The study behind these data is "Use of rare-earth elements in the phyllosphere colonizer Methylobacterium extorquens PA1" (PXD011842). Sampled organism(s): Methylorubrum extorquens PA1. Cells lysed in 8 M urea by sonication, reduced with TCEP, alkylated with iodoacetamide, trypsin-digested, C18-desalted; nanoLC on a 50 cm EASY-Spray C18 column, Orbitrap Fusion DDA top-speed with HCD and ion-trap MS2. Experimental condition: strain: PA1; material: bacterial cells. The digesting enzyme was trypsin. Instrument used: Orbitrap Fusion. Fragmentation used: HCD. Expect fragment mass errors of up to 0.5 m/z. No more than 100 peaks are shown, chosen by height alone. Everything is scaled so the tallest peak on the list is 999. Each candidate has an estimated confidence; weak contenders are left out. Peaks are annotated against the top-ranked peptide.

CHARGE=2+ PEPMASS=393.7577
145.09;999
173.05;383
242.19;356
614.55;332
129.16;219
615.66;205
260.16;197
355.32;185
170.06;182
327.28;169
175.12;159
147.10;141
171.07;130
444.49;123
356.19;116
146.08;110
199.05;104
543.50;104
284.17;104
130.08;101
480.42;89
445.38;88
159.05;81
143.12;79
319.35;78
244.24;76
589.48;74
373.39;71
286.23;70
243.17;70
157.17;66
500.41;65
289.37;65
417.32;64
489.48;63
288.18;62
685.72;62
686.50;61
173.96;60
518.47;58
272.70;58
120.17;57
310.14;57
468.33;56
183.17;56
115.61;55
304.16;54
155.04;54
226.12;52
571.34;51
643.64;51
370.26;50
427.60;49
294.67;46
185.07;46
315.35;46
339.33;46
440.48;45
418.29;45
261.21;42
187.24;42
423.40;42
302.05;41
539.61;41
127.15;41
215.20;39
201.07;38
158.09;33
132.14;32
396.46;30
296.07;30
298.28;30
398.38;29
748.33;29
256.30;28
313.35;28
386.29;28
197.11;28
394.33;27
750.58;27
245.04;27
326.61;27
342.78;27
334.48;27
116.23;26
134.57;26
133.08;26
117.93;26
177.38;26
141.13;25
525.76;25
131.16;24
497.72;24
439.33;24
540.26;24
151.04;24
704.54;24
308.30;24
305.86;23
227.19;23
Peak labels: 145.09 [a2], 173.05 [b2], 242.19 [y2-H2O], 614.55 [y6], 129.16 [y1-H2O], 260.16 [y2], 355.32 [y3-H2O], 147.10 [y1], 444.49 [y4], 543.50 [y5], 244.24 [b3], 373.39 [y3], 226.12 [b3-H2O]
Matches:
  TAAVAIIK (0.99)
PTMs: none | Chemical formula: C36H67N9O10 | Calculated monoisotopic mass: 785.5011 Da | Mass error: -0.3 ppm | Explained intensity: 40% | Backbone bonds with an ion: 6 of 7 | From protein: Bifunctional purine biosynthesis protein PurH (purH, A0AAX3W8S3) | Protein positions: 276-283 | Order taken from the database: T1-A2